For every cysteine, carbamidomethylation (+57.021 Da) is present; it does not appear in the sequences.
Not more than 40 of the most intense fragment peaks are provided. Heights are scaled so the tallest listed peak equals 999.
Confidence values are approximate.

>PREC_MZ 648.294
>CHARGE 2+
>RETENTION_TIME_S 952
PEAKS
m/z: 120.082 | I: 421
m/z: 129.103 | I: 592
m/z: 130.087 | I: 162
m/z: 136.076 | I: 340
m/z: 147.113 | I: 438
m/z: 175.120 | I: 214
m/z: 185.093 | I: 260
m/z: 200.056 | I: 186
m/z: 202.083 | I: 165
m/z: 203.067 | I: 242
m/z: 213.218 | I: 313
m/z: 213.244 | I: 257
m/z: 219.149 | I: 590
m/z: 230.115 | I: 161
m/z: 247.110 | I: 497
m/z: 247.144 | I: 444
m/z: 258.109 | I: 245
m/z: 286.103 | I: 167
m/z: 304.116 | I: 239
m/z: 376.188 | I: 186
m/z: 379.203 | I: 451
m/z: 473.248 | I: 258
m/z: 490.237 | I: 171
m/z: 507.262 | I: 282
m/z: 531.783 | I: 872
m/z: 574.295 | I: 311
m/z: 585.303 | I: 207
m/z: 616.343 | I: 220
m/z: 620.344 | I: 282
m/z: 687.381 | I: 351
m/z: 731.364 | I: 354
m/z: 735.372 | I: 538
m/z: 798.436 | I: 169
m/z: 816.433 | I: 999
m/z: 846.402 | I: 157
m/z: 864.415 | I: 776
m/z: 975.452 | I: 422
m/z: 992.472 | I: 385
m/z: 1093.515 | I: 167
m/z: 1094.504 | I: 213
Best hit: SN(deam)TQEDIQTMK, 0.95
PTMs: deamidation on N2; Intensity explained: 40%; Bond coverage: 8 of 10; Species: Danio rerio; Order not shown by the fragments: S1-N2, T9-M10
Ion assignments: 864.415 = y7 | 129.103 = y1-H2O | 735.372 = y6 | 379.203 = y3 | 147.113 = y1 | 975.452 = y8-NH3 | 992.472 = y8 | 507.262 = y4 | 620.344 = y5 | 203.067 = b2 | 304.116 = b3 | 490.237 = y4-NH3 | 1093.515 = y9 | 286.103 = b3-H2O | 130.087 = y1-NH3 | 846.402 = y7-H2O

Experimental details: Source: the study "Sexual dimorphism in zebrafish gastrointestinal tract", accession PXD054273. This one is from Danio rerio. Sample details: material: gastrointestinal tract. Proteolytic enzyme: trypsin. Fragmentation was carried out by HCD, with Q Exactive HF as the instrument.